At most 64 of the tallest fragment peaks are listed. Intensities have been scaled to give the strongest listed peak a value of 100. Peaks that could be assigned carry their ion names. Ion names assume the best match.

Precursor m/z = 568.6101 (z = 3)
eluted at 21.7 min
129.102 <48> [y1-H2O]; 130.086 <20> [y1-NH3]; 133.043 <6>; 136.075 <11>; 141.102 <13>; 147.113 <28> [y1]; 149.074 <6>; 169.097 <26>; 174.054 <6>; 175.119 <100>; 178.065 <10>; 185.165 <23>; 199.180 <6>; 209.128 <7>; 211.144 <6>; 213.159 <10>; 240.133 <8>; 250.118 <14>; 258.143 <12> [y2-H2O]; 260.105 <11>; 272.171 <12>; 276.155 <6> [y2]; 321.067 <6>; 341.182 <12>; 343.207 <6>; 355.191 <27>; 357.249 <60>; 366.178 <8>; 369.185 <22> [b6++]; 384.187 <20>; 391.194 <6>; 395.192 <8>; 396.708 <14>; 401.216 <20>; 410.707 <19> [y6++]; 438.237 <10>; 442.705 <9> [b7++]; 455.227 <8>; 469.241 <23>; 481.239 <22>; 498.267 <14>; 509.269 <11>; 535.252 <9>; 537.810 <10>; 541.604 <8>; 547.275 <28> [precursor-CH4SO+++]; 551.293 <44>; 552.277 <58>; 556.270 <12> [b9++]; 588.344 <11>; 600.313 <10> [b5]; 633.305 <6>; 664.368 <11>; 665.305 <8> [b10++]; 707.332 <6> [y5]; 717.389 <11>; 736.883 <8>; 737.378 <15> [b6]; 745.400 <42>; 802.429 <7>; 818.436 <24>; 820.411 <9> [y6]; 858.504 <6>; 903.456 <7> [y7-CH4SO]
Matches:
1. RKEGEHM(ox)INW(diox)VEK [90%]
Chemical formula: C72H114N22O24S
Mass error: -0.7 ppm
Intensity explained: 24%
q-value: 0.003
Order taken from the database: R1-E5

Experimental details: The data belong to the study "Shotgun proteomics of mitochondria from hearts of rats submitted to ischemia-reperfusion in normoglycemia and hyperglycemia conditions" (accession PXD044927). Sample from Rattus norvegicus. Sample details: material: cardiac mitochondria; treatment: ex vivo ischemia-reperfusion; medium: hyperglycemic Krebs-Henseleit buffer. Proteins were subjected to digestion with trypsin. Which instrument? Q Exactive HF.